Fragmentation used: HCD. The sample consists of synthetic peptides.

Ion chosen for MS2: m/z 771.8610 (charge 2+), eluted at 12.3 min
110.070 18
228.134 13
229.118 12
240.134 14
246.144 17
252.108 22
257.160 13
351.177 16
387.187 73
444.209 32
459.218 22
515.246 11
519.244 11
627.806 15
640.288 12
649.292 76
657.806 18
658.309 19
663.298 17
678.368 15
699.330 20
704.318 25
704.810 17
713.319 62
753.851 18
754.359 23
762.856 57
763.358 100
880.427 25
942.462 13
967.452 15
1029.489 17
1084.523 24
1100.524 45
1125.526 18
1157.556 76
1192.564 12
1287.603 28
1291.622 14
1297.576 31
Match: HNVKQASDSGTGDQV
Posterior probability: 99%
Molecular formula: C61H99N21O26
Error: +0.3 ppm
Share of listed intensity explained: 57%
Bonds covered: 9 of 14
Precursor neutral mass: 1541.707 Da
Order taken from the database: H1-N2, K4-A6, S7-D8, G12-D13
Peak identities:
110.070 18 imm. H
228.134 13 y2-18
229.118 12 y2-17
240.134 14 none
246.144 17 y2
252.108 22 b2
257.160 13 internal KQ
351.177 16 b3
387.187 73 none
444.209 32 none
459.218 22 none
515.246 11 none
519.244 11 y5
627.806 15 none
640.288 12 b13-18^2
649.292 76 b13^2
657.806 18 none
658.309 19 none
663.298 17 y7
678.368 15 b6
699.330 20 none
704.318 25 b14-18^2
704.810 17 b14-17^2
713.319 62 b14^2
753.851 18 none
754.359 23 none
762.856 57 p-18^2
763.358 100 p-17^2
880.427 25 b8
942.462 13 none
967.452 15 b9
1029.489 17 none
1084.523 24 none
1100.524 45 none
1125.526 18 b11
1157.556 76 none
1192.564 12 y12
1287.603 28 none
1291.622 14 y13
1297.576 31 b13